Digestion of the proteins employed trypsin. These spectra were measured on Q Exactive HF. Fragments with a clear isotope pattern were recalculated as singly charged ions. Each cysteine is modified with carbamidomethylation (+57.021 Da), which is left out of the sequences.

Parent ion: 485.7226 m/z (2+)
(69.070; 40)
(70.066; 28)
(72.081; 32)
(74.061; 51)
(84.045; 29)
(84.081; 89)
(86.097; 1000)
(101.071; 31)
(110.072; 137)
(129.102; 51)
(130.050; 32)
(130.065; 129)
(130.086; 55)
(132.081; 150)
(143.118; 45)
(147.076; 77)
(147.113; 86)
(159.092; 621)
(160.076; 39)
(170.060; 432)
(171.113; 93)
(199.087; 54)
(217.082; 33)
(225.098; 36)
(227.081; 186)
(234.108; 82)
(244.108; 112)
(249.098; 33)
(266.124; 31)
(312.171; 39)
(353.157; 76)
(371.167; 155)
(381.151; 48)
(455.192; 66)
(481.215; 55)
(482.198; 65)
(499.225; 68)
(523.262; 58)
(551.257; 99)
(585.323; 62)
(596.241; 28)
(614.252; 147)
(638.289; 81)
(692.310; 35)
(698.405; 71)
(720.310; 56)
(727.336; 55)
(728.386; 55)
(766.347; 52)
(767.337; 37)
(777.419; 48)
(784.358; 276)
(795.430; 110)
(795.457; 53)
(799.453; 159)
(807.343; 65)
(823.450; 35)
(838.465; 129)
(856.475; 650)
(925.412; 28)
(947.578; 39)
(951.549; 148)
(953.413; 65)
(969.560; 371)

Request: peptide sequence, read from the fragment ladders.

For precursor m/z 485.7226 and charge 2+: neutral mass 969.431 Da.

Reading the y ions from the C-terminus, with water plus a proton (19.018) as the start:
y1 147.076: +128.058 = Q
y2 234.108: +87.032 = S
y3 371.167: +137.059 = H
y4 499.225: +128.058 = Q
y5 614.252: +115.027 = D
y6 727.336: +113.084 = L/I
y7 784.358: +57.022 = G
Final y -> MH+: 186.08 = W

The matched peptide is WGLDQHSQ, calculated mass 969.430 Da. The ladders do not distinguish L from I.

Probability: 99%
Interpreted peaks: 147.076 (y1), 234.108 (y2), 371.167 (y3), 499.225 (y4), 614.252 (y5), 727.336 (y6), 784.358 (y7), 244.108 (b2), 130.050 (y1-NH3), 217.082 (y2-NH3), 353.157 (y3-H2O), 481.215 (y4-H2O), 482.198 (y4-NH3), 596.241 (y5-H2O), 766.347 (y7-H2O), 767.337 (y7-NH3), 720.310 (b6-NH3), 807.343 (b7-NH3), 143.118 (internal-GL-CO), 171.113 (internal-GL), 225.098 (internal-HS), 266.124 (internal-QH), 381.151 (internal-DQH), 84.045 (Q-NH3 immonium), 86.097 (L/I immonium), 101.071 (Q immonium), 110.072 (H immonium), 159.092 (W immonium)